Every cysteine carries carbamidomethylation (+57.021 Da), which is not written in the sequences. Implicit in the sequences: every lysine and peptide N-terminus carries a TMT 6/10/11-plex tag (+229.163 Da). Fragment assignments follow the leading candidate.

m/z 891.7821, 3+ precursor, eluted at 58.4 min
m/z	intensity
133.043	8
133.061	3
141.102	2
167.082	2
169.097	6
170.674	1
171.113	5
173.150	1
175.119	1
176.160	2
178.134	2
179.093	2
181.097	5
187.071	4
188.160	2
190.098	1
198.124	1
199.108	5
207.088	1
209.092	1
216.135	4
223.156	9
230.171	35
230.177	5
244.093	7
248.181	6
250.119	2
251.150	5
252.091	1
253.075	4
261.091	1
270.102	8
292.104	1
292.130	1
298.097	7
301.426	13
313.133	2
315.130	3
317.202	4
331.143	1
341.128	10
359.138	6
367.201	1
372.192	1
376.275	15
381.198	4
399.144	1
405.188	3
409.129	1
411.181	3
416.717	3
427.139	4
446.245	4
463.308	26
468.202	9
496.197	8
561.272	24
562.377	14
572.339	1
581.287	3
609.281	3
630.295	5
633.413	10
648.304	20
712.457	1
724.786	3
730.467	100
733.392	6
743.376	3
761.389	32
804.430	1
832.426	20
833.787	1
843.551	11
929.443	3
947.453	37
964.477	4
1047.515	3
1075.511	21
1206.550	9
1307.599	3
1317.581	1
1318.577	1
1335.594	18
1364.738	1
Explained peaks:
133.043  immonium C(cam)
141.102  internal PA-CO
169.097  internal PA
171.113  internal AV
181.097  internal PT-H2O
187.071  internal AD
199.108  internal PT
223.156  y2-H2O^2
230.171  tag ion
244.093  internal DQ
251.150  internal HL
261.091  internal ME
270.102  internal CH-CO
298.097  internal CH
315.130  internal ADQ
317.202  b1
341.128  internal PTC-H2O
359.138  internal PTC
376.275  y1
399.144  internal TCH
411.181  internal CHL
446.245  b2
463.308  y2
496.197  internal PTCH
561.272  b3
562.377  y3
609.281  internal PTCHL
630.295  b4-H2O
633.413  y4
648.304  b4
712.457  y5-H2O
730.467  y5
733.392  a5
743.376  b5-H2O
761.389  b5
804.430  a6
832.426  b6
843.551  y6
929.443  b7-H2O
947.453  b7
1047.515  a8
1075.511  b8
1206.550  b9
1307.599  a10
1317.581  b10-H2O
1318.577  b10-NH3
1335.594  b10
Proposed sequence: SEDSLADQMEPTCHLPAVSK, secure, 99%
PTMs: only the fixed ones | Calculated monoisotopic mass: 2672.3191 Da | Mass error: +2.0 ppm | Matched intensity: 84% | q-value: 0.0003 | Protein match: Signal-induced proliferation-associated 1-like protein 1 (Sipa1l1, Q8C0T5) | Location: 1207-1226 | Precursor neutral mass: 2672.324 Da

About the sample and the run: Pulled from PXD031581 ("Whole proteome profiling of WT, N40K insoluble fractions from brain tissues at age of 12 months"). Material from Mus musculus was analysed. Cleavage enzyme: trypsin. Setup: Q Exactive HF, HCD.